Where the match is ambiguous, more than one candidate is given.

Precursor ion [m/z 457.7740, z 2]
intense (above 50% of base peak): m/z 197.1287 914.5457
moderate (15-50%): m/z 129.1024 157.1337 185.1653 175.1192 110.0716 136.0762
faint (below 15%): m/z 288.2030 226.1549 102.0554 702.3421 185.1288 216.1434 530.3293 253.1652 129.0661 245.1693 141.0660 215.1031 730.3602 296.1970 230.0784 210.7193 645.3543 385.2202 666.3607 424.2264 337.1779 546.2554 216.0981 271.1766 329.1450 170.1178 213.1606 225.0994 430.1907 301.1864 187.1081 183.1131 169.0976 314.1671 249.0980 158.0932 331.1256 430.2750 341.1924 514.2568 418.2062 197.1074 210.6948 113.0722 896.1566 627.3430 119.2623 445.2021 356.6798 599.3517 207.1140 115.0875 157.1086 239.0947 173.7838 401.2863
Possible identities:
* RIDELIR 0.85
PTMs: none; Formula: C39H71N13O12; Mass error: -1.2 ppm; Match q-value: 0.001; Precursor neutral mass: 913.533 Da; Termini: one end was not made by the enzyme; Residues whose order the peaks leave open: R1-I2
Labelled peaks: 102.06: E immonium, 157.11: y1-18, 158.09: y1-17, 175.12: y1, 253.17: b2-17, 271.18: y2-17, 288.20: y2, 385.22: b3, 401.29: y3, 514.26: b4, 530.33: y4, 599.35: a5, 627.34: b5, 645.35: y5, 914.55: prec

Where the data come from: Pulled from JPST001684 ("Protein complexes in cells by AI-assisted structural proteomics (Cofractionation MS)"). The sample was obtained from Bacillus subtilis subsp. subtilis str. 168. Digestion enzyme: trypsin. Tandem mass spectra were obtained on Q Exactive.